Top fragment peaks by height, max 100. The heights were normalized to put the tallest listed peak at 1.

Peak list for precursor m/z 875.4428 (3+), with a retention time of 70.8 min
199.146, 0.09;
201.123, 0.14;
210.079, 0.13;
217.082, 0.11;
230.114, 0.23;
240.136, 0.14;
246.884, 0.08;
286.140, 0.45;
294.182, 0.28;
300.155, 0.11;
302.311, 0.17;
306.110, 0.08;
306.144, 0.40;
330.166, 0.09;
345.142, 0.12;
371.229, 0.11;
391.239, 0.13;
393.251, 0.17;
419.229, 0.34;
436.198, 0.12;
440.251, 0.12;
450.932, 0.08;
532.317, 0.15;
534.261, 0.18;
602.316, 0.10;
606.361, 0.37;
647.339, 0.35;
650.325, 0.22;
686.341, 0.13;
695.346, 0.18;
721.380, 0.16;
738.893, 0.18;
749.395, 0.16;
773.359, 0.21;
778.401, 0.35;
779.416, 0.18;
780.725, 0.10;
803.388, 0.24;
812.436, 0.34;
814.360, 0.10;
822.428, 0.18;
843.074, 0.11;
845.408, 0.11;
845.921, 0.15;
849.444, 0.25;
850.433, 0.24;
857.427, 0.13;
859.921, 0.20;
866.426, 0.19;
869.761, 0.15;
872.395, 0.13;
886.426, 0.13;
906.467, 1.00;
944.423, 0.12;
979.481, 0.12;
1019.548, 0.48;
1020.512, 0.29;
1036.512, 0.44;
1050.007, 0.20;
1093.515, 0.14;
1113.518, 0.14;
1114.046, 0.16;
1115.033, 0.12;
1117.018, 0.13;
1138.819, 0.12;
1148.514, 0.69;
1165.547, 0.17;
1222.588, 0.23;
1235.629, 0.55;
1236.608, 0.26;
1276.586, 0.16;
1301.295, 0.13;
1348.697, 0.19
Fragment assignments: [(294.182, "y2"), (393.251, "y3"), (606.361, "y6"), (721.380, "y7"), (778.401, "y8"), (849.444, "y9"), (906.467, "y10"), (1019.548, "y11"), (1235.629, "y13"), (1348.697, "y14"), (738.893, "y15(2+)"), (286.140, "b3"), (872.395, "b8"), (1148.514, "b10"), (1276.586, "b11"), (695.346, "b12(2+)"), (803.388, "b14(2+)"), (859.921, "b15(2+)"), (532.317, "y5-17"), (686.341, "b12-18(2+)"), (869.761, "prec-17(3+)"), (199.146, "internal VV"), (201.123, "internal IS"), (217.082, "internal SE"), (300.155, "internal GEL"), (330.166, "internal ISE"), (371.229, "internal ELK")]
Putative IDs:
  VGELKDDDFEKISELGAGN[Deamidated]GGVVFK - near certain
Modifications: deamidation on N19 | Molecular formula: C116H182N28O41 | Mass error: +1.8 ppm | Protein: Dual specificity mitogen-activated protein kinase kinase 1 (Map2k1, P31938) | Taxon: Mus musculus | Observed mass: 2623.307 Da | Order taken from the database: V1-E3, L4-D8, F9-E10, S13-E14, G20-V22, F24-K25

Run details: The sample was sourced from Mus musculus. Protein digestion was performed with trypsin. Mass spectrometer Q Exactive HF, fragmentation HCD.